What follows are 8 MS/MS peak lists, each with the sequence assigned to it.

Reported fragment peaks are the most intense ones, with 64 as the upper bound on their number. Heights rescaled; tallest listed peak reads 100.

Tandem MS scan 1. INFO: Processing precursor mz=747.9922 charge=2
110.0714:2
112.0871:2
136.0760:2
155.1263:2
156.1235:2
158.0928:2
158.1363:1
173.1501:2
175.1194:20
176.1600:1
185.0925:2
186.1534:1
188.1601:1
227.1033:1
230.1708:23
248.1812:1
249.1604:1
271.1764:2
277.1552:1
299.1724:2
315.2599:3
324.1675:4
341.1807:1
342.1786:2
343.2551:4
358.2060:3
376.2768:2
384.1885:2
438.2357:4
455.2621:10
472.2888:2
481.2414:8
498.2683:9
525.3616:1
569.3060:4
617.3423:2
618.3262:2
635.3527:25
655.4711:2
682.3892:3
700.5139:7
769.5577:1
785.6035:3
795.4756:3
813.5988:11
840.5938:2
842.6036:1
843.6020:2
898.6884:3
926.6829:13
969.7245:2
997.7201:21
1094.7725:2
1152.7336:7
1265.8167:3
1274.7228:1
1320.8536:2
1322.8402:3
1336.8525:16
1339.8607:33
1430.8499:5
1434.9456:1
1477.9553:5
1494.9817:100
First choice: [TMT6plex]-IK[TMT6plex]IIAPPER
Conf.: very high
Cleavages seen: 7 of 8 | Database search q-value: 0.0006
Ion assignments: immonium R-NH3 = 112.09, y1-NH3 = 158.09, y1 = 175.12, cleaved tag = 230.17, a1 = 315.26, b1 = 343.26, y3-NH3 = 384.19, y4-NH3 = 481.24, y4 = 498.27, y5 = 569.31, internal K[TMT6plex]IIA = 655.47, y6 = 682.39, b2 = 700.51, a3 = 785.60, y7 = 795.48, b3 = 813.60, a4 = 898.69, b4 = 926.68, a5 = 969.72, b5 = 997.72, b6 = 1094.77, y8 = 1152.73, precursor = 1494.98

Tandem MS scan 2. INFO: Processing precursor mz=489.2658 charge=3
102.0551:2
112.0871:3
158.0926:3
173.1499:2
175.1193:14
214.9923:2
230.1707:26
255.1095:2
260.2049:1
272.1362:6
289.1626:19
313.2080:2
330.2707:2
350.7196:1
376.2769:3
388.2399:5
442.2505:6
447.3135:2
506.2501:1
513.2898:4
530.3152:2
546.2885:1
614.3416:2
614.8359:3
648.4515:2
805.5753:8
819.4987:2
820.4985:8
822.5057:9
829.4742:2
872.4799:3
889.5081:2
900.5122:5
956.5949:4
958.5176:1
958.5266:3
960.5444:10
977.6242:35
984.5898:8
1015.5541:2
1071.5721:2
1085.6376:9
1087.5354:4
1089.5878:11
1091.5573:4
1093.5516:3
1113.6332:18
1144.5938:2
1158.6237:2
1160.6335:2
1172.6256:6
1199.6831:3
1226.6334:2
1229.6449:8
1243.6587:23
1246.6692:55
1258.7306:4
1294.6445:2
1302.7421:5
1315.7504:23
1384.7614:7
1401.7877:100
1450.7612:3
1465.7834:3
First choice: [TMT6plex]-M[Oxidation]EANK[TMT6plex]ENR
Conf.: high
Cleavages seen: 6 of 7 | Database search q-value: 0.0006 | Protein match: Stathmin (STMN1, P16949) | Position in protein: 105-112
Ion assignments: immonium E = 102.06, immonium R-NH3 = 112.09, y1-NH3 = 158.09, y1 = 175.12, cleaved tag = 230.17, y2-NH3 = 272.14, y2 = 289.16, y4(2+) = 388.24, b2-CH4SO = 442.25, b2 = 506.25, b3-CH4SO = 513.29, y5-NH3 = 872.48, y5 = 889.51, y6 = 960.54, b5-CH4SO = 984.59, y7-H2O = 1071.57, y7 = 1089.59, b6-CH4SO = 1113.63, precursor = 1465.78

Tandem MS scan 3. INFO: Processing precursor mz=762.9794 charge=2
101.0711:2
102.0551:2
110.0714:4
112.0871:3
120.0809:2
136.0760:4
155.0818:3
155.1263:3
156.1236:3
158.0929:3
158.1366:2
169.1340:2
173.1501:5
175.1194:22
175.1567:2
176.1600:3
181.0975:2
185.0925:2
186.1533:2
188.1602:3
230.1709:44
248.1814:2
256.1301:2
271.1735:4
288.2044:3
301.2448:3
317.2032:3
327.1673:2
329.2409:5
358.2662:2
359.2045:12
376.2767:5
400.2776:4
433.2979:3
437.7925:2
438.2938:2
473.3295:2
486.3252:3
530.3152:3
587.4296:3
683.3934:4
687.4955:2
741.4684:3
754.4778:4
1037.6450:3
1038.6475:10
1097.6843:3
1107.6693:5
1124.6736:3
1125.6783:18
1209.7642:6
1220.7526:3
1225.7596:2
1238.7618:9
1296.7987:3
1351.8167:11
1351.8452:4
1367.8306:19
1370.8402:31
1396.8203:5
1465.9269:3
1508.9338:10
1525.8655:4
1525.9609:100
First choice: [TMT6plex]-SK[TMT6plex]TVYSILR
Conf.: high
Cleavages seen: 6 of 8 | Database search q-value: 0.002 | Protein match: Eukaryotic translation initiation factor 2 subunit 1 (EIF2S1, P05198) | Position in protein: 105-113
Ion assignments: immonium R-NH3 = 112.09, immonium Y = 136.08, y1-NH3 = 158.09, y1 = 175.12, cleaved tag = 230.17, y2 = 288.20, b1 = 317.20, b4(2+) = 437.79, b5 = 1037.65, b6 = 1124.67

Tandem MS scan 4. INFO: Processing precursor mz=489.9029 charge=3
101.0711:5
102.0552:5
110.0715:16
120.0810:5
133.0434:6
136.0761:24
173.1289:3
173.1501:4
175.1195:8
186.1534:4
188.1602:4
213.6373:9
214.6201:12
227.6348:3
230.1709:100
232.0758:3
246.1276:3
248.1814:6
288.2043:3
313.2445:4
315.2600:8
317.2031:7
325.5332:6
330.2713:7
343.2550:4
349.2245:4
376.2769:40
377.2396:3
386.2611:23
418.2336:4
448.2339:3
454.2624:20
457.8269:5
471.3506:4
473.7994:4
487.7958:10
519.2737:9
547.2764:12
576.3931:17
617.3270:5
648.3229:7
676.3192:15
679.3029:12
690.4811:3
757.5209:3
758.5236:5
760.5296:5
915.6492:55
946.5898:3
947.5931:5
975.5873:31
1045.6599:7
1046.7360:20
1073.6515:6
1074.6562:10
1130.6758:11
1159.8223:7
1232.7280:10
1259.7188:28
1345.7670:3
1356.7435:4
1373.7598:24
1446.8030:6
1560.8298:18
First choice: [TMT6plex]-MGEEIC[Carbamidomethyl]AC[Carbamidomethyl]IR
Conf.: high
Cleavages seen: 8 of 9 | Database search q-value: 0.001 | Protein match: Medium-chain acyl-CoA ligase ACSF2, mitochondrial (ACSF2, Q96CM8) | Position in protein: 548-557
Ion assignments: immonium E = 102.06, immonium C(cam) = 133.04, y1 = 175.12, cleaved tag = 230.17, y2 = 288.20, b2 = 418.23, y3 = 448.23, y4 = 519.27, b3 = 547.28, a4 = 648.32, b4 = 676.32, y5 = 679.30

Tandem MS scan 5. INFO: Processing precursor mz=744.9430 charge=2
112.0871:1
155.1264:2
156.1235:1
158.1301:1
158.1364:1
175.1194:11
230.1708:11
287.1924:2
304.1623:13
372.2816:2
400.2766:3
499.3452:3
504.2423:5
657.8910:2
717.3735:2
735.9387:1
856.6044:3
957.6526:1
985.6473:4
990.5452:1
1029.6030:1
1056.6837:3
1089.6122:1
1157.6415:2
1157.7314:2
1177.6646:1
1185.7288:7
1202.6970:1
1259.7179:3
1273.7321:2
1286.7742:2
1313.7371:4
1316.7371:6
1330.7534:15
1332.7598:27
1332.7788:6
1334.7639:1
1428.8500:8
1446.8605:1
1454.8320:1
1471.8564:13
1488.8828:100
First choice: [TMT6plex]-GLVK[TMT6plex]EAEER
Conf.: very high
Cleavages seen: 8 of 8 | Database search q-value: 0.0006 | Protein match: Golgi apparatus protein 1 (GLG1, Q92896) | Position in protein: 273-281
Ion assignments: immonium R-NH3 = 112.09, y1 = 175.12, cleaved tag = 230.17, b1 = 287.19, y2 = 304.16, a2 = 372.28, b2 = 400.28, b3 = 499.35, y4 = 504.24, b8(2+) = 657.89, precursor-H2O(2+) = 735.94, b4 = 856.60, a5 = 957.65, b5 = 985.65, y6 = 990.55, b6 = 1056.68, y7 = 1089.61, a7 = 1157.73, b7 = 1185.73, y8 = 1202.70, precursor = 1488.88

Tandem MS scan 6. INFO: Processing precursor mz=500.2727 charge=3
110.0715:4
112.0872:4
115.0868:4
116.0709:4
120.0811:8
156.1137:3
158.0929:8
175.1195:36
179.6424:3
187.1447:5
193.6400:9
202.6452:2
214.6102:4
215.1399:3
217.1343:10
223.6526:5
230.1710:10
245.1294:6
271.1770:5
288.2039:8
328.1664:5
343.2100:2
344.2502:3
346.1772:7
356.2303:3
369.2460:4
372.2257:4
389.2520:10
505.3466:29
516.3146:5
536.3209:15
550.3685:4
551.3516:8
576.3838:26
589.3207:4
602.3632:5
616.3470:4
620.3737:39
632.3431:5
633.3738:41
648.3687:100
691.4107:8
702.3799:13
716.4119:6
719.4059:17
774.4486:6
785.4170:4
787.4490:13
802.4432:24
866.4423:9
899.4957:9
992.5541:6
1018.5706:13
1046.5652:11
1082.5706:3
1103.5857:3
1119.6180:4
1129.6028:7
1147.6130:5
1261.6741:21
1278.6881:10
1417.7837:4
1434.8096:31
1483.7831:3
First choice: [TMT6plex]-RFDAM[Oxidation]PFTLR
Conf.: very high
Cleavages seen: 8 of 9 | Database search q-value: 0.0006 | Protein match: Proliferation-associated protein 2G4 (PA2G4, Q9UQ80) | Position in protein: 272-281
Ion assignments: immonium R-NH3 = 112.09, immonium F = 120.08, y1-NH3 = 158.09, y1 = 175.12, internal TL-CO = 187.14, b1(2+) = 193.64, internal TL = 215.14, internal PF-CO = 217.13, cleaved tag = 230.17, internal PF = 245.13, y2-NH3 = 271.18, y2 = 288.20, internal PFT-H2O = 328.17, internal PFT = 346.18, y3-NH3 = 372.23, y3 = 389.25, a2 = 505.35, b2-NH3 = 516.31, y4 = 536.32, y5-NH3 = 616.35, a3 = 620.37, y5 = 633.37, b3 = 648.37, a4 = 691.41, b4-NH3 = 702.38, y6-CH4SO = 716.41, b4 = 719.41, y7-CH4SO = 787.45, b5-CH4SO = 802.44, b5 = 866.44, b6-CH4SO = 899.50, b7-CH4SO = 1046.57, b8-CH4SO = 1147.61

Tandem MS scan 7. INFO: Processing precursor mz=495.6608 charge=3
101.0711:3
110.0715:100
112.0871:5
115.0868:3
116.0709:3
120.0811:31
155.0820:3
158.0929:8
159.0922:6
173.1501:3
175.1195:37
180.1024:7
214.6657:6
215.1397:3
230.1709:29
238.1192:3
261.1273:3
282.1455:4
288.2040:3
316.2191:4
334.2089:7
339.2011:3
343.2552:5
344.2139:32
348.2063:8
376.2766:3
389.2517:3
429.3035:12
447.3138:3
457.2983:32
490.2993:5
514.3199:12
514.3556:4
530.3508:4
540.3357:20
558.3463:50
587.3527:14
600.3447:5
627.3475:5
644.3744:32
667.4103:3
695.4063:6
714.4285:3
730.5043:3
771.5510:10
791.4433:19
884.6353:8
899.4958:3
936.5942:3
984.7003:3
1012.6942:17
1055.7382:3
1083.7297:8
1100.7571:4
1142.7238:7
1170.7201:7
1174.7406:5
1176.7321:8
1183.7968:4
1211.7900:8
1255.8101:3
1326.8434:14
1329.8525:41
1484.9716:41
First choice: [TMT6plex]-LAK[TMT6plex]LQAQVR
Conf.: high
Cleavages seen: 7 of 8 | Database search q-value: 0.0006
Ion assignments: immonium Q = 101.07, immonium R-NH3 = 112.09, y1-NH3 = 158.09, y1 = 175.12, cleaved tag = 230.17, b1 = 343.26, y6 = 714.43, b3 = 771.55, b4 = 884.64, a5 = 984.70, b5 = 1012.69, a6 = 1055.74, b6 = 1083.73, y8 = 1142.72, a7 = 1183.80, b7 = 1211.79, precursor = 1484.97

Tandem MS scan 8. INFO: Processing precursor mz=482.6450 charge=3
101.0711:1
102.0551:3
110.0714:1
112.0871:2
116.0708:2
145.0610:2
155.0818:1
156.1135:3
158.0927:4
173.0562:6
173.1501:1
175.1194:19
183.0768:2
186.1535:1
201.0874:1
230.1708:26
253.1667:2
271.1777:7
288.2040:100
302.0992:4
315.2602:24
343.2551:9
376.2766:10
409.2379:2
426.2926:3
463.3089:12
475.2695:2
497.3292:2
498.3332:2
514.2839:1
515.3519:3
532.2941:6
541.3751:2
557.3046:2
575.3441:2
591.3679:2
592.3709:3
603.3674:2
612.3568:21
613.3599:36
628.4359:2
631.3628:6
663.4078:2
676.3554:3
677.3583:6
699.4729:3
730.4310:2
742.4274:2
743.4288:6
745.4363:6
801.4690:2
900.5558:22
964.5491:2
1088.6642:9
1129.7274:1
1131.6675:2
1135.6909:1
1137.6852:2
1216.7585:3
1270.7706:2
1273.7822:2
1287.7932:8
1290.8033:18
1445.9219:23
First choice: [TMT6plex]-SGASVVAIRK[TMT6plex]
Conf.: very high
Cleavages seen: 6 of 9 | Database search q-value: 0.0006 | Protein match: Heterochromatin protein 1-binding protein 3 (HP1BP3, Q5SSJ5) | Position in protein: 176-185
Ion assignments: immonium R-NH3 = 112.09, cleaved tag = 230.17, y1 = 376.28, b4-H2O = 514.28, y2-NH3 = 515.35, b4 = 532.29, a5 = 603.37, y3-NH3 = 628.44, b5 = 631.36, y4-NH3 = 699.47, b6 = 730.43, b7 = 801.47, y9 = 1129.73, precursor = 1445.92

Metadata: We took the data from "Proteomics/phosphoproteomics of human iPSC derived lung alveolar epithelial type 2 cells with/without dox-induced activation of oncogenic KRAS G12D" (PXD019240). Origin (species): Homo sapiens. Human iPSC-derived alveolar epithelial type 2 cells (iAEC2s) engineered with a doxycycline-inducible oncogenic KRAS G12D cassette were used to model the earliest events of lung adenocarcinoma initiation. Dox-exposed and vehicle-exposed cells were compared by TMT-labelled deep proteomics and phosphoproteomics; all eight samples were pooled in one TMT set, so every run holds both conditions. Cleaved with trypsin. The spectra were recorded on Q Exactive HF-X. The software merged each recognised isotope cluster into one peak at charge 1.